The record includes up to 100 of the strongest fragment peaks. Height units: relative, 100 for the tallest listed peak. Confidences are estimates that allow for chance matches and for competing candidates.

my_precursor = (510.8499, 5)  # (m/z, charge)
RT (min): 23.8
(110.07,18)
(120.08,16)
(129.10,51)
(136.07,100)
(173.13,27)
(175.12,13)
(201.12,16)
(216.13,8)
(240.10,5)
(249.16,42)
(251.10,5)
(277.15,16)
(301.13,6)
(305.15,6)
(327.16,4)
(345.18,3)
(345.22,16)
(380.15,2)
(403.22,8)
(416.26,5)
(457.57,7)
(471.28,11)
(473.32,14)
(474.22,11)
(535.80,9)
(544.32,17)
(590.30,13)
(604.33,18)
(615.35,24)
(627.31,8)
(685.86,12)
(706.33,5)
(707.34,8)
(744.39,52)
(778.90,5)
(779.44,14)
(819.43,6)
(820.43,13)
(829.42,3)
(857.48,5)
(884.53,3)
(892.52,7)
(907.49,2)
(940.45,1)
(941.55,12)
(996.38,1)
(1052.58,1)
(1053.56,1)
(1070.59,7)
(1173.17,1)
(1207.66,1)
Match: SKEEYQQTWYHEGPNSLKVAR, 99%
Mods: none | Backbone bonds with an ion: 13 of 20 | Protein: U4/U6 small nuclear ribonucleoprotein Prp4 (PRPF4, O43172) | Location: 158-178 | Taxon: Homo sapiens | Observed mass: 2549.213 Da | Stretches of unproven order: S1-K2, Y5-Q7, P14-L17, V19-A20
Identified fragments: {"y1": 175.12, "y3": 345.22, "y4": 473.32, "y8": 884.53, "y9": 941.55, "y9 2+": 471.28, "y10": 1070.59, "y10 2+": 535.80, "y11": 1207.66, "y11 2+": 604.33, "y11 3+": 403.22, "y12 2+": 685.86, "y12 3+": 457.57, "y13 2+": 778.90, "y14 2+": 829.42, "b2": 216.13, "b3": 345.18, "b4": 474.22, "y10-H2O": 1052.58, "y10-NH3": 1053.56, "b3-H2O": 327.16, "int. SL-CO": 173.13, "int. SL": 201.12, "int. YH": 301.13, "immonium H": 110.07, "immonium Y": 136.07}

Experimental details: The origin of the sample is Homo sapiens. Proteins were proteolysed with trypsin. These are HCD spectra.